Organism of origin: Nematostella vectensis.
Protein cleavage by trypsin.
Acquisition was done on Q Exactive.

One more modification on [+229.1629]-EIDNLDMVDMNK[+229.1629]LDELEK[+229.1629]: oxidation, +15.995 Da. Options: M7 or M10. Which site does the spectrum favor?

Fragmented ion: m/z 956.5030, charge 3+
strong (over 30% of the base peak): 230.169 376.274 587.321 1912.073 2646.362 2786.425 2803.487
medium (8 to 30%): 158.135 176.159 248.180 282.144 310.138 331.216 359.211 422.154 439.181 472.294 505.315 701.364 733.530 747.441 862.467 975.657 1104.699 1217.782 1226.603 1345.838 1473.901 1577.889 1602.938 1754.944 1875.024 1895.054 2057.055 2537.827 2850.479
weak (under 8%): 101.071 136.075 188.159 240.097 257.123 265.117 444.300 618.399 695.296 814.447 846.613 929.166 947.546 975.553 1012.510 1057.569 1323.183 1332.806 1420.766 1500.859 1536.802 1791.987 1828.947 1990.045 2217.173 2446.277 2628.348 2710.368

The modification is on M7: [+229.1629]-EIDNLDM[+15.9949]VDMNK[+229.1629]LDELEK[+229.1629]. The ions y9 at 1577.889 and y11 at 1791.987 fit M7 and not M10.

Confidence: fairly confident, 95%
Alternatives: [+229.1629]-EIDNLDMVDM[+15.9949]NK[+229.1629]LDELEK[+229.1629], doubtful, 5%
Interpreted peaks (top candidate): whole tag (230.169) | a1 (331.216) | b1 (359.211) | y1 (376.274) | a2 (444.300) | b2 (472.294) | y2 (505.315) | b3 (587.321) | y3 (618.399) | b4 (701.364) | y4 (747.441) | b5 (814.447) | y5 (862.467) | y6 (975.553) | b7-64 (1012.510) | b9-64 (1226.603) | y7 (1332.806) | y9 (1577.889) | y11 (1791.987) | b12-64 (1828.947) | y12-64 (1875.024) | y13-64 (1990.045) | b14-64 (2057.055) | y15-64 (2217.173)